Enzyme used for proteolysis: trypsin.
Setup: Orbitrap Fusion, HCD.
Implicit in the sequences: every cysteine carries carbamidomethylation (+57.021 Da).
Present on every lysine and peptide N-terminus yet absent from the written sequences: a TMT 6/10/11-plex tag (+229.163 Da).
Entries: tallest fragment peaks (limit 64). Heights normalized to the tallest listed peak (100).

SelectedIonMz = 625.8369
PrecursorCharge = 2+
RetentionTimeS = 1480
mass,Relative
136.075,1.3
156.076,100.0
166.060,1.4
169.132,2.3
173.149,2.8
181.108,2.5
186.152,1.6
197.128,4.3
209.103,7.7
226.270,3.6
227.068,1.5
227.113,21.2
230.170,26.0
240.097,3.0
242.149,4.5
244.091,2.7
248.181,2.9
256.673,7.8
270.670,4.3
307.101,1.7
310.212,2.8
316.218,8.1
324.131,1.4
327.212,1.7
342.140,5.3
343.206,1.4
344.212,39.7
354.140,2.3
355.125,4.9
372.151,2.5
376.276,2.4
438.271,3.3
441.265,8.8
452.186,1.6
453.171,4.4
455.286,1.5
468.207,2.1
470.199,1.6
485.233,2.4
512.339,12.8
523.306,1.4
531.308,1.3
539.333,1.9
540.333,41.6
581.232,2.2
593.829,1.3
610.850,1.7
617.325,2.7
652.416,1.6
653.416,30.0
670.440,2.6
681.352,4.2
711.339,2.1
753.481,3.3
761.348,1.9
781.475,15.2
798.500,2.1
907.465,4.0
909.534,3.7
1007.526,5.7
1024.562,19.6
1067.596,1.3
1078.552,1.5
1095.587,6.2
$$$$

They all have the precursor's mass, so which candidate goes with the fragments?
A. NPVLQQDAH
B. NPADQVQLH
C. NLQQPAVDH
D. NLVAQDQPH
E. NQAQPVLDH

Chosen: A (NPVLQQDAH). b and y ions matched in the spectrum: 14 for A, 5 for B, 4 for C, 4 for D and 4 for E.

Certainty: 99%
What each peak is: {"156.076": "y1", "169.132": "int. PV-CO", "197.128": "int. PV", "209.103": "y2-H2O", "227.113": "y2", "230.170": "cleaved tag", "242.149": "int. LQ", "244.091": "int. QD", "310.212": "int. PVL", "316.218": "a1", "324.131": "y3-H2O", "342.140": "y3", "344.212": "b1", "372.151": "int. QQD", "438.271": "int. PVLQ", "441.265": "b2", "452.186": "y4-H2O", "453.171": "y4-NH3", "470.199": "y4", "485.233": "int. LQQD", "512.339": "a3", "523.306": "b3-NH3", "540.333": "b3", "581.232": "y5-NH3", "617.325": "precursor-NH3^2", "653.416": "b4", "681.352": "int. PVLQQD", "711.339": "y6", "753.481": "a5", "781.475": "b5", "907.465": "y8", "909.534": "b6", "1007.526": "b7-NH3", "1024.562": "b7", "1067.596": "a8", "1095.587": "b8"}